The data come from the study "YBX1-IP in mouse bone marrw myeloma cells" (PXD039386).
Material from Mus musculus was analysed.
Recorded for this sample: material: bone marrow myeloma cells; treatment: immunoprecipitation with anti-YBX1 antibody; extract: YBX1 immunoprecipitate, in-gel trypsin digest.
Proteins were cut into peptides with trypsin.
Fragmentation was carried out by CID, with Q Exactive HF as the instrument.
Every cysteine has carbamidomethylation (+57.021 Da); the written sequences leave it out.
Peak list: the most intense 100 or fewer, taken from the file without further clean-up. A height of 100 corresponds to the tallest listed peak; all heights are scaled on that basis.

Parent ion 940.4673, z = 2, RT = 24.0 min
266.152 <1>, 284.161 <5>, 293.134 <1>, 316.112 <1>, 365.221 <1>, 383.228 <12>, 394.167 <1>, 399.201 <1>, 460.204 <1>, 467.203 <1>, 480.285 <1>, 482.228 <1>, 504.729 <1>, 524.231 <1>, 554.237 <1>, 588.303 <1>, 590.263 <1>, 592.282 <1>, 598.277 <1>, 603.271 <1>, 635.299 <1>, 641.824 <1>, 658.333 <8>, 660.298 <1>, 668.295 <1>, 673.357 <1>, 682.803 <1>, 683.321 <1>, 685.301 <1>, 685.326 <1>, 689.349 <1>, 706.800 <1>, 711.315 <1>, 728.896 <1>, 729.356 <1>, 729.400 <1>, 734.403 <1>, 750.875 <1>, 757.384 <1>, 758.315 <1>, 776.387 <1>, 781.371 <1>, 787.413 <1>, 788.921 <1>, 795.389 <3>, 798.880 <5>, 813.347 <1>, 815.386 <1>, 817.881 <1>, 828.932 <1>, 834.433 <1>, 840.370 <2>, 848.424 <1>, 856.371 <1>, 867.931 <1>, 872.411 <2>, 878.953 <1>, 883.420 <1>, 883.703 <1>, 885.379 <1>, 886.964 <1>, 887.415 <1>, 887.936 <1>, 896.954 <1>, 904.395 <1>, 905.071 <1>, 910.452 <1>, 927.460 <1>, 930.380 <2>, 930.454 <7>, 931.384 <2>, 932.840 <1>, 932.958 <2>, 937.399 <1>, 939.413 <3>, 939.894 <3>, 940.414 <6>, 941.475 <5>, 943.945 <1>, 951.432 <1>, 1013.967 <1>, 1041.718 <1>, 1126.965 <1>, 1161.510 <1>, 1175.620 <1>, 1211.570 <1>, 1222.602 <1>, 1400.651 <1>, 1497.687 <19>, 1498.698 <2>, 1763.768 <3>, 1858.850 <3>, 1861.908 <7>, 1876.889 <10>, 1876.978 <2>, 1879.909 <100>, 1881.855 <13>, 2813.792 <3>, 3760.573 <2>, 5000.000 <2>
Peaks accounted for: 658.33 (y5) | 795.39 (y6) | 1400.65 (y11) | 1497.69 (y12) | 848.42 (y14(2+)) | 896.95 (y15(2+)) | 284.16 (b3) | 383.23 (b4) | 480.29 (b5) | 757.38 (b7) | 872.41 (b8) | 1222.60 (b11) | 798.88 (b14(2+)) | 635.30 (y10-NH3(2+)) | 887.94 (y15-H2O(2+)) | 266.15 (b3-H2O) | 365.22 (b4-H2O) | 1879.91 (parent) | 1498.70 (y12 M+1)
Assignment: SPVVPNYDNVHPNYHK (prob. 0.99)
Mods: none
Mass error: +10.0 ppm
Explained intensity: 56%
Backbone bonds with an ion: 10 of 15
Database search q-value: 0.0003
Protein match: Eukaryotic translation initiation factor 3 subunit L (Eif3l, Q8QZY1)
Peptide ends: one end was not made by the enzyme